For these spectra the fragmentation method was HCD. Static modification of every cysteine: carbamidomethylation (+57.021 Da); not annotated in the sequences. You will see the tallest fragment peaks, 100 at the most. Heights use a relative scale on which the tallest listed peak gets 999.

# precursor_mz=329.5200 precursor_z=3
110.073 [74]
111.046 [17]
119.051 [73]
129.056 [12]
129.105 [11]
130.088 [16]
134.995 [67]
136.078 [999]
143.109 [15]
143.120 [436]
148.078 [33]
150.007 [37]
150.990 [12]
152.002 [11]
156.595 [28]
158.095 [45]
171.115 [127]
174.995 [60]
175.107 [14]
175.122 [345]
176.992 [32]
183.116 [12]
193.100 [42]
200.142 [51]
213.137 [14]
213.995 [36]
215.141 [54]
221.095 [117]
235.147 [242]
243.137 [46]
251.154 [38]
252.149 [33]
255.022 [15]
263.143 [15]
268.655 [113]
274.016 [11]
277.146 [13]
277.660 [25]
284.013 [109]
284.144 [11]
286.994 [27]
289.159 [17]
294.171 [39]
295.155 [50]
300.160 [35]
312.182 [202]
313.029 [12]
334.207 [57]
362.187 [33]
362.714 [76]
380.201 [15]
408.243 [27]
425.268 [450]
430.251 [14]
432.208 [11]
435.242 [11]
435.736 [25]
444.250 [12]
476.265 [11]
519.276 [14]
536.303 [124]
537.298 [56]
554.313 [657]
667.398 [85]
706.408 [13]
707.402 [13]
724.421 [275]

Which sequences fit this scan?
VYGLELHR
Est. probability: 99%
Not ruled out: none close

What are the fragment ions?
immonium H (110.073) | immonium Y (136.078) | internal GL-CO (143.120) | y2 2+ (156.595) | y1-NH3 (158.095) | internal GL (171.115) | y1 (175.122) | internal YG-CO (193.100) | y3 2+ (213.137) | internal LE-CO (215.141) | internal YG (221.095) | a2 (235.147) | internal LE (243.137) | internal LH (251.154) | b2 (263.143) | y4-H2O 2+ (268.655) | y4 2+ (277.660) | y2-H2O (294.171) | y2-NH3 (295.155) | internal GLE (300.160) | y2 (312.182) | y5 2+ (334.207) | internal ELH-H2O (362.187) | y6 2+ (362.714) | internal ELH (380.201) | y3-NH3 (408.243) | y3 (425.268) | y7-H2O 2+ (435.242) | y7-NH3 2+ (435.736) | y7 2+ (444.250) | y4-H2O (536.303) | y4 (554.313) | y5 (667.398) | y6-H2O (706.408) | y6 (724.421)

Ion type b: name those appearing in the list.
b2.

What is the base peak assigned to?
The ion immonium Y gives the peak at m/z 136.078; it corresponds to the immonium ion of tyrosine.

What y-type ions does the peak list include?
y1, y2, y3, y4, y5, y6 and y7.